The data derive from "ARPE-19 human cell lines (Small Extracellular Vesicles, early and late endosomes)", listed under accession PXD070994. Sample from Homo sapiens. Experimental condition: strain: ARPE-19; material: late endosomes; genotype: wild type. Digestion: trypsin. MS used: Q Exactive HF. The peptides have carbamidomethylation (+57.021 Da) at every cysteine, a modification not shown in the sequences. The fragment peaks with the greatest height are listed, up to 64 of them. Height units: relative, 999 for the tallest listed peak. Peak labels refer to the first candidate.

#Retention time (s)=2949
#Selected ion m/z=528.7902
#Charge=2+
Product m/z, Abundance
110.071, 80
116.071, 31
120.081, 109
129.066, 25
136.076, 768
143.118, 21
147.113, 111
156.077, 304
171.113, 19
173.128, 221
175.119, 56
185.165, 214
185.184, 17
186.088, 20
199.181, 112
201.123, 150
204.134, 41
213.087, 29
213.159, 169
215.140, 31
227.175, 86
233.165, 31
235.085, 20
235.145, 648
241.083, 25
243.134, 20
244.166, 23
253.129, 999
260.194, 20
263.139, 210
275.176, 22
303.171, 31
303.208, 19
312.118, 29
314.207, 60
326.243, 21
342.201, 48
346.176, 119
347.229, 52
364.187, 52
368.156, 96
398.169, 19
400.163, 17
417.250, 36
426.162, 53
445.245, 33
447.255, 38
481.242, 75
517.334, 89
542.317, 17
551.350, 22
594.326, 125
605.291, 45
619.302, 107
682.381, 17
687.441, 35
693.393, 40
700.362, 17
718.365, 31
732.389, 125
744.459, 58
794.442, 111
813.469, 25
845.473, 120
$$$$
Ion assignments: y1 +H 156.077; y2 +P 253.129; y3 +D 368.156; y4 +L 481.242; y5 +L 594.326; y6 +V 693.393; y7 +T 794.442; y8 2+ +V 447.255; b2 +YV 263.139; b3 +T 364.187; b3-H2O 346.176; b4-H2O 445.245; a2 235.145; int. VT-CO 173.128; int. VL-CO 185.165; int. LL-CO 199.181; int. VT 201.123; int. DP 213.087; int. VL 213.159; int. LL 227.175; int. TVL 314.207; int. VLL 326.243; int. LLD 342.201; immonium H 110.071; immonium Y 136.076
Peptide matches:
1. YVTVLLDPH (99%)
Chemical formula: C50H77N11O14
Theoretical neutral mass: 1055.5651 Da
Precursor error: +0.7 ppm
Bonds covered: 8 of 8
Organism: Homo sapiens